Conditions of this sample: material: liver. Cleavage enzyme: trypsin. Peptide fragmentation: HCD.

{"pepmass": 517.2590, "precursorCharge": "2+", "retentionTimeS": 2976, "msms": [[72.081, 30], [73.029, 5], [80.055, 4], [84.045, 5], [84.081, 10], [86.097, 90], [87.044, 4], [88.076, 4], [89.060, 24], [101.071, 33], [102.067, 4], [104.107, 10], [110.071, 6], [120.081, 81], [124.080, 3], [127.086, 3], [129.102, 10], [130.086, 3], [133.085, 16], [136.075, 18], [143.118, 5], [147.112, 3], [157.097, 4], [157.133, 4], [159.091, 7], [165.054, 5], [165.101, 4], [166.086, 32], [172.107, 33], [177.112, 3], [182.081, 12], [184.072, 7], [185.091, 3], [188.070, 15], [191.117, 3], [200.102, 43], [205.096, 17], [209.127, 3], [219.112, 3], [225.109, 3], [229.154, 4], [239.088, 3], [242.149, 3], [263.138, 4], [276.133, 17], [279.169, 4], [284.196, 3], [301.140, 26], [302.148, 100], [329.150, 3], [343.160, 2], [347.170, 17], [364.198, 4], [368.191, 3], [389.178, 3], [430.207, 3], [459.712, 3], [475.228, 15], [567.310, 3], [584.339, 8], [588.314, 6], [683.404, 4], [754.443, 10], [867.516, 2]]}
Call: QAFQIGSPW - 80%; else AQFQIGSPW - 20%
The peaks leave doubt about the order of one residue pair.
Measured neutral mass: 1032.503 Da
Assignments, assuming the first:
y(1): 205.096
y(2): 302.148
y(3): 389.178
b(2): 200.102
b(3): 347.170
b(4): 475.228
b(5): 588.314
a(1): 101.071
a(2): 172.107
int(SP-CO): 157.097
int(SP): 185.091
int(AF-CO): 191.117
int(AF): 219.112
int(QI): 242.149
int(FQ): 276.133
imm Q-NH3: 84.045
imm L/I: 86.097
imm F: 120.081
imm W: 159.091